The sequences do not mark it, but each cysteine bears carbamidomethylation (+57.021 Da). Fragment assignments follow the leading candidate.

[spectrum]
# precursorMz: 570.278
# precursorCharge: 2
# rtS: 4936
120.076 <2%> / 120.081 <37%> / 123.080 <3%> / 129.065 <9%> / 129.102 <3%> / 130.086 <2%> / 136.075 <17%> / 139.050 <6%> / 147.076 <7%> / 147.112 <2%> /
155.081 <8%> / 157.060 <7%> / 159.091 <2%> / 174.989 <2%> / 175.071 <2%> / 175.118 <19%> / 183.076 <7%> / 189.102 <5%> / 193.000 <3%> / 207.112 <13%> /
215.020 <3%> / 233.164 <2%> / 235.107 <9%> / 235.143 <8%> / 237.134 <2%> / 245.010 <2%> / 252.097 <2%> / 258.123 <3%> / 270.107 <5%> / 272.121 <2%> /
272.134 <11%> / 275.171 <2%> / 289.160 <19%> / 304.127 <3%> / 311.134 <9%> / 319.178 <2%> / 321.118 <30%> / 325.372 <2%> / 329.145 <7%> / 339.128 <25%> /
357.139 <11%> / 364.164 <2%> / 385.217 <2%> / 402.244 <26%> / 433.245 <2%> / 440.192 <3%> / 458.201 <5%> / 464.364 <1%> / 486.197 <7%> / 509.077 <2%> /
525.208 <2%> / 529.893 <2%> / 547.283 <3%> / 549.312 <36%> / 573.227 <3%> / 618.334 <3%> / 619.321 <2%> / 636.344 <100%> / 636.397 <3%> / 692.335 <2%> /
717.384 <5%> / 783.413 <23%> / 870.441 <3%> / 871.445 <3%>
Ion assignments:
- immonium F, 120.081
- internal SS-CO, 147.076
- a_2, 155.081
- internal SS-H2O, 157.060
- internal SS, 175.071
- y_1, 175.118
- b_2, 183.076
- internal SF-CO, 207.112
- internal SF, 235.107
- b_3-H2O, 252.097
- b_3, 270.107
- y_2-NH3, 272.134
- y_2, 289.160
- a_4, 329.145
- b_4-H2O, 339.128
- b_4, 357.139
- y_3-NH3, 385.217
- y_3, 402.244
- b_5-H2O, 486.197
- y_4, 549.312
- b_6-H2O, 573.227
- y_5-H2O, 618.334
- y_5-NH3, 619.321
- y_5, 636.344
- y_6, 783.413
- y_7, 870.441
Matches:
1) [-17.0265]-QASSFSFLNR - 99%
Modified residues: cyclisation to pyroglutamate on the N-terminus; Calculated monoisotopic mass: 1138.5407 Da; Bond coverage: 8 of 9; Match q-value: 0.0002; Source protein: Nucleoporin NUP2 (NUP2, P32499); Location: 63-72; Species: Saccharomyces cerevisiae; Observed mass: 1138.541 Da; Residues whose order the peaks leave open: Q1-A2

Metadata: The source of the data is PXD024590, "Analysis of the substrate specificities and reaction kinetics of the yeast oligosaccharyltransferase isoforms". Taxonomy: Saccharomyces cerevisiae. Immunopurified OST complexes (Ost4-1D4 tag) digested by FASP with trypsin; for site occupancy, peptides deglycosylated with EndoH; C18 ZipTip desalting; nanoLC C18 on Q Exactive, HCD data-dependent MS/MS (400–2000 m/z for occupancy, 800–2000 m/z for glycoprofiling). Protein digestion was performed with trypsin. MS/MS on Q Exactive, fragmentation by HCD.